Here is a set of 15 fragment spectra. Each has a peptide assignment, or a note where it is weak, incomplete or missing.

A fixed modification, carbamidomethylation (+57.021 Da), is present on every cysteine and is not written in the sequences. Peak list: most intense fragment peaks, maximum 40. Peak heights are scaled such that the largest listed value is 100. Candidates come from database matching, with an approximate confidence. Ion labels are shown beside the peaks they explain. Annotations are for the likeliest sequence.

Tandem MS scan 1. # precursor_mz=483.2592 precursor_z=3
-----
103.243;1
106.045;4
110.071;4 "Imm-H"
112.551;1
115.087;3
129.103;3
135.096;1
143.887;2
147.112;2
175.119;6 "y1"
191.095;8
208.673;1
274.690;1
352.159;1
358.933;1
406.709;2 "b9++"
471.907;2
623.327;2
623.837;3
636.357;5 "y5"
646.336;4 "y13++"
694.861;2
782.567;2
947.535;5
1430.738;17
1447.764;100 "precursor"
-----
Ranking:
1. RGEGAGAGRPHQVR (prob. 60%)

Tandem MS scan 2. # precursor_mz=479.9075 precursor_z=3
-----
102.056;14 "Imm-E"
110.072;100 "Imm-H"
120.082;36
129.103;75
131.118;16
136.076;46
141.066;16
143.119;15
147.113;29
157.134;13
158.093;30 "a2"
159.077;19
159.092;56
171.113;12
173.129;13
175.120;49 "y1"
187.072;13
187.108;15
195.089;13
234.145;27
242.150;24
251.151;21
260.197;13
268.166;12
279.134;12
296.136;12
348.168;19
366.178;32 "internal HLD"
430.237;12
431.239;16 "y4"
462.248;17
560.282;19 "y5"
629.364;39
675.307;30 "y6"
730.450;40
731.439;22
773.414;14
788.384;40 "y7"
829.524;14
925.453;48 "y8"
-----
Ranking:
1. NADVLHLDEANAR (prob. 99%)

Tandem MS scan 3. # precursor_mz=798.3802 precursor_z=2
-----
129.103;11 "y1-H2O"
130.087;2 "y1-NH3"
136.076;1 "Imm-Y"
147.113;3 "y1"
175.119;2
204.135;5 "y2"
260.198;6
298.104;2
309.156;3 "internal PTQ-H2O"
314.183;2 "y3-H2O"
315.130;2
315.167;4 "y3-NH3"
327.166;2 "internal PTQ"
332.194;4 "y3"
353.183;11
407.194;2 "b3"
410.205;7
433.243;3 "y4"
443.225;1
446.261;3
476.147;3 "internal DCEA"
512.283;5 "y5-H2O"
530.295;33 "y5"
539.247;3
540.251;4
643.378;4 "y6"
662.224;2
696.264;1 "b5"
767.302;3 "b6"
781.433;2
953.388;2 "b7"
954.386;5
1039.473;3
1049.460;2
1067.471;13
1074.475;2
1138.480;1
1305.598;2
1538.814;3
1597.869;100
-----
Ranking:
1. KYDCEAWIPTQGK (prob. 99%)

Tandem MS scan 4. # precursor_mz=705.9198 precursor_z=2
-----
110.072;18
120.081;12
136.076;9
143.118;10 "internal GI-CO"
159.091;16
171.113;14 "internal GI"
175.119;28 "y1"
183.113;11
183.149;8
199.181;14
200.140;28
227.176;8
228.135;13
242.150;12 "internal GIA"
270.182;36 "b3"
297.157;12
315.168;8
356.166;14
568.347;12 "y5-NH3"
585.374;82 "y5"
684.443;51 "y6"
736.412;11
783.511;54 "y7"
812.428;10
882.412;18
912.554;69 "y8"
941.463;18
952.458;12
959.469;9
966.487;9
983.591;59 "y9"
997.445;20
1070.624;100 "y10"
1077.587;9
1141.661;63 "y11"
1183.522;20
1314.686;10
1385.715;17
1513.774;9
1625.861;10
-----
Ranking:
1. VGIASAEVVPLSLR (prob. 99%)

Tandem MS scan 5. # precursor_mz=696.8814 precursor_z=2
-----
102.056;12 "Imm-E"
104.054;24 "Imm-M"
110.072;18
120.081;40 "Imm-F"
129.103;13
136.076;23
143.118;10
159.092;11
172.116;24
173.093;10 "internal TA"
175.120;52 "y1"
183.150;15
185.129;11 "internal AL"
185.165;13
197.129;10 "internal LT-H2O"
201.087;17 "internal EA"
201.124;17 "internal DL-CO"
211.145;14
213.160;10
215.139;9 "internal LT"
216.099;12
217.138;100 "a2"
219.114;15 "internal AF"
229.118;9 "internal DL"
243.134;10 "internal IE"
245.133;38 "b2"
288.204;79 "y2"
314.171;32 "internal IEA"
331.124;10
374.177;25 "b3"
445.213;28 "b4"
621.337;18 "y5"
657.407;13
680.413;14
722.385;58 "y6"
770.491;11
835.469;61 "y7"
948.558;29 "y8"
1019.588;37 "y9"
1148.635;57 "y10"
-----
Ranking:
1. MIEALLTAFDLR (prob. 99%)

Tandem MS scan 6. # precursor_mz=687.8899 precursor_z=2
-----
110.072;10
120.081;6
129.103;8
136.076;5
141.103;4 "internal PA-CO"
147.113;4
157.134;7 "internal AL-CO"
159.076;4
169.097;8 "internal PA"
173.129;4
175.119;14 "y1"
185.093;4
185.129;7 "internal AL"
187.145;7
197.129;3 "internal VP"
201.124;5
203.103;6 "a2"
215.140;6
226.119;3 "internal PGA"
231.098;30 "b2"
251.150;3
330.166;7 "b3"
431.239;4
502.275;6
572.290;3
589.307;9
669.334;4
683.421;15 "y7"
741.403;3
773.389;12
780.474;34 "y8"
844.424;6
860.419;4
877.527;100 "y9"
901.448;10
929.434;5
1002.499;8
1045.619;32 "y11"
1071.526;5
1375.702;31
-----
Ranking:
1. TEVPAPPPGAVALR (prob. 90%)

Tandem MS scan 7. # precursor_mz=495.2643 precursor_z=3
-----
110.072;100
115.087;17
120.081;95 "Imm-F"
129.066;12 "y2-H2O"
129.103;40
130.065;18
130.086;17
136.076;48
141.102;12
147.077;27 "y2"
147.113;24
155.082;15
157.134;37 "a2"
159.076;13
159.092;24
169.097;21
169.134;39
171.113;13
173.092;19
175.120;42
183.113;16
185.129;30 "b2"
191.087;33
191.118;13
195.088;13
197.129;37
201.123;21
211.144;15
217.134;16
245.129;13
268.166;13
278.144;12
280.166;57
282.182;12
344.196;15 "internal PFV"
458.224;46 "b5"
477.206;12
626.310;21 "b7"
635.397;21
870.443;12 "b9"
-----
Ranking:
1. LASADPAPFVPVTAAG (prob. 90%)

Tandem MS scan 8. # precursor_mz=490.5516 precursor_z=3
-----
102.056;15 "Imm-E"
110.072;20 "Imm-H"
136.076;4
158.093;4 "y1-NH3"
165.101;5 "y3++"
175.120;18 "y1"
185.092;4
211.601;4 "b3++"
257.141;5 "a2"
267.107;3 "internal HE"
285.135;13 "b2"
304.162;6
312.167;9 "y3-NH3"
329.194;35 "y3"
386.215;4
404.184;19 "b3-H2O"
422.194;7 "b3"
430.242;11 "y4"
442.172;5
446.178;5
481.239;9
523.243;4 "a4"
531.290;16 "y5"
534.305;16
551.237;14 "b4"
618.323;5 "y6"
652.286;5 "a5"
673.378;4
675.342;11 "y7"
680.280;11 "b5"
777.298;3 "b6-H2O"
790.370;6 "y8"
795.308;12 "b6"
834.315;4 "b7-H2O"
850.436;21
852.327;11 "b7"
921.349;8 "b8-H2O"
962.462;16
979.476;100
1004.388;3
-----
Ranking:
1. HFHEEDGSTTPGR (prob. 99%)

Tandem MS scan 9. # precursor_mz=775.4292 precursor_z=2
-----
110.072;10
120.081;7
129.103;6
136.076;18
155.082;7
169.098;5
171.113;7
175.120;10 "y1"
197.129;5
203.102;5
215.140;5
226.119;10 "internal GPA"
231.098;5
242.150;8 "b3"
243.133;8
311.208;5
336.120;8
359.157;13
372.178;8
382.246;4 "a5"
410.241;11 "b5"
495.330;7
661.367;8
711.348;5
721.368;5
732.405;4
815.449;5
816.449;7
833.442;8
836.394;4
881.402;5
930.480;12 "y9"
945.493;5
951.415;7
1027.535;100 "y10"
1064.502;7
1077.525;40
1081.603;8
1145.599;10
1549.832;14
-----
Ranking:
1. AIGPALPPGAGTWVSR (prob. 90%)

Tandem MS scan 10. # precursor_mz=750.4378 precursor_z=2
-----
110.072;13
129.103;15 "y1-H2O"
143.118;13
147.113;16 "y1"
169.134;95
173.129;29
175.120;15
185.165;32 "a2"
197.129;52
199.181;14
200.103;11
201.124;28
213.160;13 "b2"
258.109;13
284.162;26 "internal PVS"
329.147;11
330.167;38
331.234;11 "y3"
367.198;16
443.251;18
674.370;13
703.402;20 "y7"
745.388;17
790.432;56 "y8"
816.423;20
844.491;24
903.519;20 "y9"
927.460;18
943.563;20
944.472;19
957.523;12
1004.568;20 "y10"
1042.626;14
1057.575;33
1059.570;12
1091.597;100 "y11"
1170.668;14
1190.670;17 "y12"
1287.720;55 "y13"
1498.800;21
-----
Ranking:
1. LVPVSTLSGTVDALK (prob. 99%)

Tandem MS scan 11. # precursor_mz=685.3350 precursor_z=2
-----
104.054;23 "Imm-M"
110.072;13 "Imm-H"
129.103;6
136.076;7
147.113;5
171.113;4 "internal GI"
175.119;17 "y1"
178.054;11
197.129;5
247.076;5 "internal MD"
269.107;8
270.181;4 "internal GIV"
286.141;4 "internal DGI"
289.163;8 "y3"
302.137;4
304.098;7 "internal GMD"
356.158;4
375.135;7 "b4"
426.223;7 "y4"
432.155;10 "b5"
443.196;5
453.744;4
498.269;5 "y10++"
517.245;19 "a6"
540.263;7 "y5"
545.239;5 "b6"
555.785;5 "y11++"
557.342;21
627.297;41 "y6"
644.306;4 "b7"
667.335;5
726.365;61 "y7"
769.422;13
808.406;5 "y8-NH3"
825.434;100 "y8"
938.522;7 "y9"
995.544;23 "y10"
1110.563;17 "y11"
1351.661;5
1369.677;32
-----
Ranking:
1. AGMDGIVVSNHGGR (prob. 99%)

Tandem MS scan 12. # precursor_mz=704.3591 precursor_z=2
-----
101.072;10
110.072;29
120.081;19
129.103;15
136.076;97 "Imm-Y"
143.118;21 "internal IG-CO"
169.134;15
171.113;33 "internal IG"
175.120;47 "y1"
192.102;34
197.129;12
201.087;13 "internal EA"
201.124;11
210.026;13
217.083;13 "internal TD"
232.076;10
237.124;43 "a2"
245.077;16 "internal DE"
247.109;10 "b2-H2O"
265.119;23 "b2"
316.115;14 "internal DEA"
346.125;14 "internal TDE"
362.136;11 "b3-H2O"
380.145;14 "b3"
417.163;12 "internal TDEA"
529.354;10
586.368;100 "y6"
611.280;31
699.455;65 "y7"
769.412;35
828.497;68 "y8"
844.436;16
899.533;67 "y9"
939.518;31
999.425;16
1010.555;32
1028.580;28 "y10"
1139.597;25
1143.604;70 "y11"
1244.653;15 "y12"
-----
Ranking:
1. YTDEAEIGAVLAR (prob. 99%)

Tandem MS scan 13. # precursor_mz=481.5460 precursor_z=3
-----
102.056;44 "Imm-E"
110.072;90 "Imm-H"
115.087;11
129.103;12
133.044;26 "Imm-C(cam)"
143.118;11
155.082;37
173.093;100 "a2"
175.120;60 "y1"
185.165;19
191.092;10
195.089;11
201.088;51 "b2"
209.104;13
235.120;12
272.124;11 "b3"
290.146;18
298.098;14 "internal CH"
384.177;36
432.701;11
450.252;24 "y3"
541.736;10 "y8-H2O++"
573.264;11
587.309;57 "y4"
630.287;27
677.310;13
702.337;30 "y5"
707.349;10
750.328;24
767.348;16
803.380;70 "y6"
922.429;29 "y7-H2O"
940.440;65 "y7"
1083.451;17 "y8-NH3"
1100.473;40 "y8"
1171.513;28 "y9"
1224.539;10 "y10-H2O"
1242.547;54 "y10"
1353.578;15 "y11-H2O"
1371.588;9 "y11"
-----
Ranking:
1. AEAACHTDHQFR (prob. 99%)

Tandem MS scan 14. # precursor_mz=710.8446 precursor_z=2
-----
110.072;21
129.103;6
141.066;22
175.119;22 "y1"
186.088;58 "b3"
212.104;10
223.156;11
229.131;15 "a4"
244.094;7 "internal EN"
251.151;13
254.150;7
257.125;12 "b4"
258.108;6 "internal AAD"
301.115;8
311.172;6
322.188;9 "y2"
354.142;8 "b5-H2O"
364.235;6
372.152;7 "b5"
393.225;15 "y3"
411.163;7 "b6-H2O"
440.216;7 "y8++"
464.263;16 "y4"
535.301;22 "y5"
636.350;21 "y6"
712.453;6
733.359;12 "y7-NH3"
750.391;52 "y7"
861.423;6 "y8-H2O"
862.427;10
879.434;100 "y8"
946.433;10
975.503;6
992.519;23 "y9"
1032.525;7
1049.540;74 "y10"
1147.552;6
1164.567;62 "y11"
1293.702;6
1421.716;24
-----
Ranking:
1. GGAADGLENTAAAFR (prob. 99%)

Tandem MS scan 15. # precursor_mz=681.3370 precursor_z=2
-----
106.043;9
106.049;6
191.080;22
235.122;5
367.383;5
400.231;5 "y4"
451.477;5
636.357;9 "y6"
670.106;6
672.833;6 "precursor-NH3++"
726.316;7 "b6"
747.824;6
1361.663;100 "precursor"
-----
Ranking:
1. SRHETDHVPAGR (prob. 60%)

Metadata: The origin of the sample is Streptomyces rimosus subsp. rimosus. Digested with trypsin. Spectra from Q Exactive HF. The peak lists were processed by MaxQuant, which moves fragments of known charge to their 1+ m/z.